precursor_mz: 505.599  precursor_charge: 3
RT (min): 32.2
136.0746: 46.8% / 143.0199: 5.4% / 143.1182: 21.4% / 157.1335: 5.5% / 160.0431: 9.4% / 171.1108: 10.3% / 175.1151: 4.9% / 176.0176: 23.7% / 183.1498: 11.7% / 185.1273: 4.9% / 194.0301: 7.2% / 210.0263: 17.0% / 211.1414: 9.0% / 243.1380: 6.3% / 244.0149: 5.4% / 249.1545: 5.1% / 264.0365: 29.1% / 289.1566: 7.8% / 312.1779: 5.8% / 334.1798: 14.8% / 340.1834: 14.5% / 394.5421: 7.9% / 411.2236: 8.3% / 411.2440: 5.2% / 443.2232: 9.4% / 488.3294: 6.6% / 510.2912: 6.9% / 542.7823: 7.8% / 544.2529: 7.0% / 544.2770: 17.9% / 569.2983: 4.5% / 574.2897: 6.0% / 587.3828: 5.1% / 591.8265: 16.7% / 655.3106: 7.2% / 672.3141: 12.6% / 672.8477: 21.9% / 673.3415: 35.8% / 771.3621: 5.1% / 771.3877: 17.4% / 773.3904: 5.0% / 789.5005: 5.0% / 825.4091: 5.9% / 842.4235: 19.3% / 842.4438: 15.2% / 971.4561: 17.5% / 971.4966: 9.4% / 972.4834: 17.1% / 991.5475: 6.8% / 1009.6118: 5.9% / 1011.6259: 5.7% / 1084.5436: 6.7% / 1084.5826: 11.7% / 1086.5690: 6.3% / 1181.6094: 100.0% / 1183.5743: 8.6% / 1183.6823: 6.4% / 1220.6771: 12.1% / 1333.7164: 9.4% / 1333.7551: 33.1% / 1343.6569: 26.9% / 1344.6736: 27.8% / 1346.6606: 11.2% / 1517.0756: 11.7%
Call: GLYPLEAVQTMHR
Match confidence: 99%
Runners-up: -
Mods: none; Molecular formula: C67H107N19O19S; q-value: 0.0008; Protein: Pyruvate kinase (MS3_08937, A0A095B084); Protein's organism: Schistosoma haematobium; Order not fixed by the main ion series: G1-L2, Q9-T10, H12-R13
Peak identities: Imm-Y = 136.0746, a(2) = 143.1182, b(2) = 171.1108, y(2) = 312.1779, b(3) = 334.1798, y(10)^3+ = 394.5421, int. PLEA = 411.2236, y(3) = 443.2232, int. PLEAV = 510.2912, y(9)^2+ = 542.7823, y(5)-17 = 655.3106, y(5) = 672.3141, y(11)^2+ = 672.8477, y(6) = 771.3877, y(7)-17 = 825.4091, y(7) = 842.4235, y(8) = 971.4561, y(9) = 1084.5436, y(10) = 1181.6094, y(11) = 1344.6736

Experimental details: The biological material was derived from Schistosoma haematobium. Experimental condition: strain: Egyptian strain. The enzyme used for digestion was trypsin. Recorded on TripleTOF 5600.